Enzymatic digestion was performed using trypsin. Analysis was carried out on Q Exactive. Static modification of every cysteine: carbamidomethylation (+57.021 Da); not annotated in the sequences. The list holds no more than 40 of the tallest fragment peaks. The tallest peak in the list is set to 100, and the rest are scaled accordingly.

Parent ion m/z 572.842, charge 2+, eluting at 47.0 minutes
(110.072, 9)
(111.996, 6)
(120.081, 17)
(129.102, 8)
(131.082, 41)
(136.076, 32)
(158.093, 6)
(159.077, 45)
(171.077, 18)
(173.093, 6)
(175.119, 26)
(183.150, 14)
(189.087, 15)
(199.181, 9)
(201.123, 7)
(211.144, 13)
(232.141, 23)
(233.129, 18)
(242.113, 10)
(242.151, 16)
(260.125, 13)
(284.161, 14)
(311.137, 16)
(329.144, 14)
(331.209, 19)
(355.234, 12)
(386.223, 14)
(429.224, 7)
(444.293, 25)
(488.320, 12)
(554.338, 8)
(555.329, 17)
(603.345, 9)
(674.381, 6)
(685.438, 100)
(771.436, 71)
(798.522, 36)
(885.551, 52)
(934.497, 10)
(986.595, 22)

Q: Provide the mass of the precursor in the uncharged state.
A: The expression (m/z − 1.00728) × 2 evaluates to 1143.669 Da.

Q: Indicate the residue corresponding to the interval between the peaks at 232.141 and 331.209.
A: Measured gap 99.068 versus residue mass 99.068: a match to valine (V).

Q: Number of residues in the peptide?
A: 11 residues in total.

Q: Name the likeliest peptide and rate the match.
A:
  SATSLIQIVGR 0.99

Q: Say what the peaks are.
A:
- 685.438: y6
- 885.551: y8
- 159.077: b2
- 131.082: a2
- 798.522: y7
- 175.119: y1
- 444.293: y4
- 232.141: y2
- 986.595: y9
- 331.209: y3
- 171.077: TS-18 internal
- 555.329: y5-17
- 242.151: IQ internal
- 189.087: TS internal
- 329.144: b4-18
- 260.125: b3
- 355.234: LIQ internal
- 242.113: b3-18
- 201.123: SL internal
- 158.093: y1-17
- 173.093: AT internal
Another precursor seems to contribute: LPYPADSIIR, 2+, precursor 572.82. Ions: b2 211.144, y4 488.320, y5 603.345, y6 674.381, y7 771.436, y8 934.497